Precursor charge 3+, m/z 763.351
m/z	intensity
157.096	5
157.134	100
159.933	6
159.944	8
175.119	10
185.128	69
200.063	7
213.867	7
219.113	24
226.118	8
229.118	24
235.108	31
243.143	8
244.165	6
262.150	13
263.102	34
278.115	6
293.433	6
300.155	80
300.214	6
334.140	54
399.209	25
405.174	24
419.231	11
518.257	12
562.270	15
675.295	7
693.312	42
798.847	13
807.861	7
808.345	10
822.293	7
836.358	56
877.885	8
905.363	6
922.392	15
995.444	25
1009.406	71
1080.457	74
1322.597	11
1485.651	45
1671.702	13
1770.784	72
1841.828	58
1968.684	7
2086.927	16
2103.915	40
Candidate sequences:
1. ALDFAVGEYNKASNDMYHSR (0.99)
Formula: C99H146N28O33S
Calculated monoisotopic mass: 2287.0328 Da
Assignments: 157.096 -> internal-VG; 157.134 -> a2; 175.119 -> y1; 185.128 -> b2; 219.113 -> internal-FA; 229.118 -> internal-LD; 235.108 -> internal-DF-CO; 243.143 -> internal-NK; 262.150 -> y2; 263.102 -> internal-DF; 278.115 -> internal-YN; 300.155 -> b3; 334.140 -> internal-DFA; 399.209 -> y3; 518.257 -> b5; 562.270 -> y4; 675.295 -> y5-H2O; 693.312 -> y5; 798.847 -> y13-H2O²⁺; 807.861 -> y13²⁺; 808.345 -> y6; 836.358 -> y14²⁺; 905.363 -> y7-NH3; 922.392 -> y7; 1009.406 -> y8; 1080.457 -> y9; 1322.597 -> y11; 1485.651 -> y12; 1671.702 -> y14; 1770.784 -> y15; 1841.828 -> y16; 2086.927 -> y18-NH3; 2103.915 -> y18

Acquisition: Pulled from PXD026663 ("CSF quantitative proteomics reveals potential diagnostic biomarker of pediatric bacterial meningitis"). In terms of species, the sample is from Homo sapiens. Recorded for this sample: material: cerebrospinal fluid. Digested with trypsin. MS instrument: Q Exactive. Charge deconvolution was applied to those fragments whose charge was readable.